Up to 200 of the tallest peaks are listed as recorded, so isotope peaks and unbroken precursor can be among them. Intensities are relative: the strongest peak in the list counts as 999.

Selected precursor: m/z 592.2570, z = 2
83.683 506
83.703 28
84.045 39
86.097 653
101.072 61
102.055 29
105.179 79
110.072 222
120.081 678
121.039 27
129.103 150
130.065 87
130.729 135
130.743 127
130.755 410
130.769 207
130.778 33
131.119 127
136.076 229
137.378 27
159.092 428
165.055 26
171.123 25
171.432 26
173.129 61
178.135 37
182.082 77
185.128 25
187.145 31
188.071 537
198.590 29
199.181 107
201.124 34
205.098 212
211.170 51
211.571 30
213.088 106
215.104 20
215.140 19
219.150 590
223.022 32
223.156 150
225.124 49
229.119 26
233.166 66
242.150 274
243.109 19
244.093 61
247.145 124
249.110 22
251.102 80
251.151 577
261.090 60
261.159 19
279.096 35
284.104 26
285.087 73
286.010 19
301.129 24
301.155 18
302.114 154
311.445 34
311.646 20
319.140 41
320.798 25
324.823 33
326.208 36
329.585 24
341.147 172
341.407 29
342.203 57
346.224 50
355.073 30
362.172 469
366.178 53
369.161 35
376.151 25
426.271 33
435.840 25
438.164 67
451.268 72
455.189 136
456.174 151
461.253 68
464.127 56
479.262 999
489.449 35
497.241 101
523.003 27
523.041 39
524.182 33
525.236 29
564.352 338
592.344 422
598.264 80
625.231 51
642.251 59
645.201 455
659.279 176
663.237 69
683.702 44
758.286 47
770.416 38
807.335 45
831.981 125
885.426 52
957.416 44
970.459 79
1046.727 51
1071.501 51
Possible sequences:
- FVDYPDQNW	0.99
PTMs: none
Elemental formula: C56H70N12O17
Precursor error: +1.1 ppm
Matched intensity: 28%
Protein match: Insulin-like growth factor 2 mRNA-binding protein 2 (IGF2BP2, Q9Y6M1)
Location: 42-50
Fragment matches:
84.045 Imm-Q-17
101.072 Imm-Q
120.081 Imm-F
136.076 Imm-Y
159.092 Imm-W
205.098 y1
219.150 a2
247.145 b2
301.129 y2-18
302.114 y2-17
319.140 y2
341.147 int(PDQ)
362.172 b3
376.151 int(DYP)
455.189 int(PDQN)
497.241 a4
525.236 b4
642.251 y5-17
659.279 y5

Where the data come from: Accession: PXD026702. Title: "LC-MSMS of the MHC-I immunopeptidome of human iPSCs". The sample was obtained from Homo sapiens. The peptides were not produced by a protease digestion step. Note that the instrument was Q Exactive HF.